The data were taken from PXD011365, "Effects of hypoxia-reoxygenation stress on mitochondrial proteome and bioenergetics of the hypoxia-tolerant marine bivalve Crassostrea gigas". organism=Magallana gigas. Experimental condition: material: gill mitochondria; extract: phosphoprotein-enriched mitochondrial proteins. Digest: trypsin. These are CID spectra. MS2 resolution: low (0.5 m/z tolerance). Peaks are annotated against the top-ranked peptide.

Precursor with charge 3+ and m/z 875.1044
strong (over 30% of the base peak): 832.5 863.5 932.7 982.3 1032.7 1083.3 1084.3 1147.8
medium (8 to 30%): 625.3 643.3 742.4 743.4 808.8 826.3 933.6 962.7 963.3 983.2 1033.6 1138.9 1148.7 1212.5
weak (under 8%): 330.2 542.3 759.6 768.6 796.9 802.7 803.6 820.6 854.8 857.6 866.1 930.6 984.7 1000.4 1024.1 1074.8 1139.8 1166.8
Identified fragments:
- 768.6: y12++
- 832.5: y13++
- 932.7: y15++
- 982.3: y16++
- 1032.7: y17++
- 1083.3: y18++
- 1147.8: y19++
- 1212.5: y20++
- 808.8: y20+++
- 330.2: b3
- 1138.9: y19-H2O++
- 542.3: b5-H2O
- 643.3: b6-H2O
- 742.4: b7-H2O
- 743.4: b7-H2O 13C
Top hit: [+42.0106]-SAEETTVISQEEEEKLKELFNK (0.90)
Molecular formula: C113H183N27O44 | Calculated monoisotopic mass: 2622.2912 Da | Error: +0.1 ppm | Share of listed intensity explained: 57% | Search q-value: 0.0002 | Protein: Calcium-binding mitochondrial carrier protein SCaMC-2 (CGI_10017741, K1QR48) | Residues: 2-23 | Species: Magallana gigas | Observed mass: 2622.291 Da | Order not fixed by the main ion series: S1-A2, I8-S9, E11-K22